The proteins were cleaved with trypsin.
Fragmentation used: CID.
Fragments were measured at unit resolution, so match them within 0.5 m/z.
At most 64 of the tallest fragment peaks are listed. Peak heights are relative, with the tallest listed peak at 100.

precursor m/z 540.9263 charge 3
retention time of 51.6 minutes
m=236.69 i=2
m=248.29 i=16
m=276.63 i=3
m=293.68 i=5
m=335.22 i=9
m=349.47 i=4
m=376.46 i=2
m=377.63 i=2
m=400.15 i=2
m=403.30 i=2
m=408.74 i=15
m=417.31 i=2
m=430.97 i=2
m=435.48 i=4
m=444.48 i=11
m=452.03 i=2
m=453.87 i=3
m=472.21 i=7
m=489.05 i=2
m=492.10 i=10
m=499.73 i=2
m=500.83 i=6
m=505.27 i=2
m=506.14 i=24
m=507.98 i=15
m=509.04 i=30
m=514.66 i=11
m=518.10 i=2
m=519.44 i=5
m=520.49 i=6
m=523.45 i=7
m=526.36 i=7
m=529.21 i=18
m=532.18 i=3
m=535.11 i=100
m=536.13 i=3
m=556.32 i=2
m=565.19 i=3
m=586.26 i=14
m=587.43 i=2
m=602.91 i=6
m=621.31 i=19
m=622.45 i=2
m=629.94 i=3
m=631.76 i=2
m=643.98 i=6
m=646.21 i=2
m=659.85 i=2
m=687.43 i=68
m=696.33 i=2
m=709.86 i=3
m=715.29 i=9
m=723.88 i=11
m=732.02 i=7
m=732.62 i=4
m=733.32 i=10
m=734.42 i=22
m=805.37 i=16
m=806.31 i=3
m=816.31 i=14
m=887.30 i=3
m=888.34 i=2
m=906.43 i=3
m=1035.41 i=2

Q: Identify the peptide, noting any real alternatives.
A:
* (+229.16)-FDELATENHC(+57.02)R | 99%

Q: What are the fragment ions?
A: 535.11 = prec-H2O^3, 509.04 = b7-H2O^2, 734.42 = b4, 621.31 = b3, 805.37 = b5, 408.74 = y6^2, 816.31 = y6, 586.26 = y4, 444.48 = y7^2, 723.88 = b10^2, 715.29 = y5, 335.22 = y2, 472.21 = y3, 643.98 = b9^2, 500.83 = y8^2, 293.68 = y4^2, 887.30 = y7, 453.87 = b6^2, 565.19 = y9^2, 906.43 = b6, 806.31 = b5+i, 236.69 = y3^2, 587.43 = y4+i, 403.30 = b5^2, 622.45 = b3+i

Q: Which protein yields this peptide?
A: Adenylate cyclase type 1 (Adcy1, O88444), residues 334 to 344.

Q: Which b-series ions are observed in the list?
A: b3, b4, b5, b6, b9 and b10.